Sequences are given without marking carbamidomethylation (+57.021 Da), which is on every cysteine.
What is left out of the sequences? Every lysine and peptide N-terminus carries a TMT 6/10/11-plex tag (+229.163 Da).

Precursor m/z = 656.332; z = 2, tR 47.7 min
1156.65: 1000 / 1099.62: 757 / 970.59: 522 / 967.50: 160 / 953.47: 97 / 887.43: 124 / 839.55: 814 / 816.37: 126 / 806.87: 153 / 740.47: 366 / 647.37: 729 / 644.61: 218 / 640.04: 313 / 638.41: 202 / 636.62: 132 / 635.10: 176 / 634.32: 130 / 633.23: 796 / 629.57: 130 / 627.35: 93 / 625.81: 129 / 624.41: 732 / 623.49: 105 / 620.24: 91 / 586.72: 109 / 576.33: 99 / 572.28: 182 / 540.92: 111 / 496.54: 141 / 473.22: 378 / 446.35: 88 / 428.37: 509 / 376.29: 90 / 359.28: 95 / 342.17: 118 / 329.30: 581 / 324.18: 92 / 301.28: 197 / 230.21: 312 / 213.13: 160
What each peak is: 1156.65 is b10+, 839.55 is b7+, 1099.62 is b9+, 647.37 is p-H2O++, 970.59 is b8+, 473.22 is y4+, 740.47 is b6+, 572.28 is y5+, 213.13 is y2+, 342.17 is y3+, 953.47 is y10+, 359.28 is b1+, 627.35 is b5+, 324.18 is y3-H2O+
Leading candidate: EGPGGLVMEGH
ID confidence: high
Chemical formula: C53[13C]4H91N14[15N]O18S
Theoretical neutral mass: 1310.6492 Da
Share of listed intensity explained: 48%
Cleavages seen: 7 of 10
Protein: Arf-GAP with coiled-coil, ANK repeat and PH domain-containing protein 1 (ACAP1, Q15027)
Organism: Homo sapiens
Cleavage: one end was not made by the enzyme
Order taken from the database: G2-G5

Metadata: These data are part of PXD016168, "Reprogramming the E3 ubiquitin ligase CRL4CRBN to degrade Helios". Source organism: Homo sapiens. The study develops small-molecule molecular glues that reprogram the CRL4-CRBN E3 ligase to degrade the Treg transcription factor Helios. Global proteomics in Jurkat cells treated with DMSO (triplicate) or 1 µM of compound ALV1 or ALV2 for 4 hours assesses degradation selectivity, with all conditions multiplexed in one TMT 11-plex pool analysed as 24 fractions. Cleavage enzyme: trypsin. Run on Orbitrap Fusion Lumos, fragmented with CID. Fragment m/z values are accurate only to about 0.5.